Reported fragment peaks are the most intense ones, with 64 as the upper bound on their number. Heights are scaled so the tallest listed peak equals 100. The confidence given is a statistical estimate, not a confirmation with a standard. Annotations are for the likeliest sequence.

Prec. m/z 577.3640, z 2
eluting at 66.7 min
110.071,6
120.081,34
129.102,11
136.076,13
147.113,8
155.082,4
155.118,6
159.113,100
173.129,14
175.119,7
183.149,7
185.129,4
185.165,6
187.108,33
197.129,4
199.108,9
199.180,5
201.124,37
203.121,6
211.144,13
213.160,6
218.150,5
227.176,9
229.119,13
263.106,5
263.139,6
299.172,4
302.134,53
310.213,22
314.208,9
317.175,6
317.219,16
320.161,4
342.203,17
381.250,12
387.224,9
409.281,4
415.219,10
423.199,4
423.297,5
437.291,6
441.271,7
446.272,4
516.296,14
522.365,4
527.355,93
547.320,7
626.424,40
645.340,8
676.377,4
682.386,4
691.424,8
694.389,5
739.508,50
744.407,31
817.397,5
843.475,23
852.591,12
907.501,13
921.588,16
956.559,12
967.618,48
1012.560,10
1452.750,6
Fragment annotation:
ion	m/z
y1 +K	147.113
y2 +A	218.150
y3 +V	317.219
y5 +PI	527.355
y6 +V	626.424
y7 +I	739.508
y8 +I	852.591
y9 +D	967.618
b2 +SV	187.108
b3 +D	302.134
b4 +I	415.219
y1-H2O	129.102
y2-NH3	201.124
a2	159.113
a4	387.224
int(PI-CO)	183.149
int(IV-CO)	185.165
int(VP)	197.129
int(II-CO)	199.180
int(PI)	211.144
int(IV)	213.160
int(II)	227.176
int(DI)	229.119
int(IVP)	310.213
int(DII)	342.203
int(PIVA)	381.250
int(VPIV)	409.281
int(IIVP)	423.297
int(VDII)	441.271
Leading candidate: SVDIIVPIVAK
Confidence: 99%
Modifications: none | Cleavages seen: 8 of 10 | Measured neutral mass: 1152.713 Da | Termini: one end was not made by the enzyme

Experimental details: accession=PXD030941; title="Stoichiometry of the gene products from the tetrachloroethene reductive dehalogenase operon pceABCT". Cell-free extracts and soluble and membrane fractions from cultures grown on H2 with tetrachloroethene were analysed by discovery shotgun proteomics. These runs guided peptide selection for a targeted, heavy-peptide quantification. Protein digestion was performed with trypsin. Instrument: Orbitrap Exploris 480.